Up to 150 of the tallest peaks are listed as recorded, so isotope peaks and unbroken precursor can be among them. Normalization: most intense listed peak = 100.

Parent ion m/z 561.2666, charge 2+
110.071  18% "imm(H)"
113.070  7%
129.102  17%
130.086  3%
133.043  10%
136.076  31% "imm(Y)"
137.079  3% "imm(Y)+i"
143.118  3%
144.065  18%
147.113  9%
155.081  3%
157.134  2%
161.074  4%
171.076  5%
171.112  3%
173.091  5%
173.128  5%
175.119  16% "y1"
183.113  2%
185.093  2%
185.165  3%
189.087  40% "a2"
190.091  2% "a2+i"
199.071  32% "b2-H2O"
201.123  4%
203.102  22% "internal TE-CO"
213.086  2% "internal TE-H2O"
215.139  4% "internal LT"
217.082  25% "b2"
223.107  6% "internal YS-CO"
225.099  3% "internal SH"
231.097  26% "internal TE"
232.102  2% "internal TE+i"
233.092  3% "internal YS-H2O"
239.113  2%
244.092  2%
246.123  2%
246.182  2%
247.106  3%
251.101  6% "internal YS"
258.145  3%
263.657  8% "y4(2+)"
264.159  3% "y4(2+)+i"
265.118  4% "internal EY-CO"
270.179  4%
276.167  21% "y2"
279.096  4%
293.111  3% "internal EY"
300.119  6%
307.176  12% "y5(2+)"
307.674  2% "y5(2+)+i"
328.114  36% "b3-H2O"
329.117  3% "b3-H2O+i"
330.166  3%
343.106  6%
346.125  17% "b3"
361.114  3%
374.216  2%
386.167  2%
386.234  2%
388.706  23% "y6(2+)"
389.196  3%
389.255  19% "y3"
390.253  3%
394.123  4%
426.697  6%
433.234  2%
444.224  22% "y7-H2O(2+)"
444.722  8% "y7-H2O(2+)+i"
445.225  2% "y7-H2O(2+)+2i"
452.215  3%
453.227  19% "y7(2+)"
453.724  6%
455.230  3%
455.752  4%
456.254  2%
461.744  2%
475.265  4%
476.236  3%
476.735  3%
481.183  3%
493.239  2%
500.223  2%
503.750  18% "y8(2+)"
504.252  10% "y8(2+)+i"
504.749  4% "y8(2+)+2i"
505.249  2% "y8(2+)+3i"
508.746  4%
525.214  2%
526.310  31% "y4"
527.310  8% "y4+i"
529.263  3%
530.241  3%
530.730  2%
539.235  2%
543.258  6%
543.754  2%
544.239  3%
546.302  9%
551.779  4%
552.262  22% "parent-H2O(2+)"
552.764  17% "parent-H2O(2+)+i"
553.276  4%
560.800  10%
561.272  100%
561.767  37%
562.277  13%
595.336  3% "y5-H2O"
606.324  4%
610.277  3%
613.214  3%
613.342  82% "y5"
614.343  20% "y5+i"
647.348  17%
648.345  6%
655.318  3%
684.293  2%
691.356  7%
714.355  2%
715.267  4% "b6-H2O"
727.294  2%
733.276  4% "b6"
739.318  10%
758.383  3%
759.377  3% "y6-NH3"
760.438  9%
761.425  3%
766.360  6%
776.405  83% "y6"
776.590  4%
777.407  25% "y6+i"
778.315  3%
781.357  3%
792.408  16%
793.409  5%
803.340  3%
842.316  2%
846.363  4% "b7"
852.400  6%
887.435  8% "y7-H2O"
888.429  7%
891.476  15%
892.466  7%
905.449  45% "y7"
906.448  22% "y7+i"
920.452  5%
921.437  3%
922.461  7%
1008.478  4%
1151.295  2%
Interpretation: DTEYSHLTR
ID confidence: 99%
Mods: none
Elemental formula: C47H72N14O18
Error: +3.3 ppm
Share of listed intensity explained: 59%
Backbone bonds with an ion: 8 of 8
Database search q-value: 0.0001
From protein: Atrial natriuretic peptide receptor 3 (Npr3, P70180)
Taxon: Mus musculus
Observed mass: 1120.519 Da
Order taken from the database: none

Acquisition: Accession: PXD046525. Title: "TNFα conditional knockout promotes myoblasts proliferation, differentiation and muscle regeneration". Sample species: Mus musculus. Experimental condition: material: primary myoblasts; genotype: floxed control (Tnf flox); time: 2 days differentiation; extract: cytoplasmic protein fraction. Protease: trypsin. How were the spectra acquired? On Orbitrap Exploris 480, using HCD.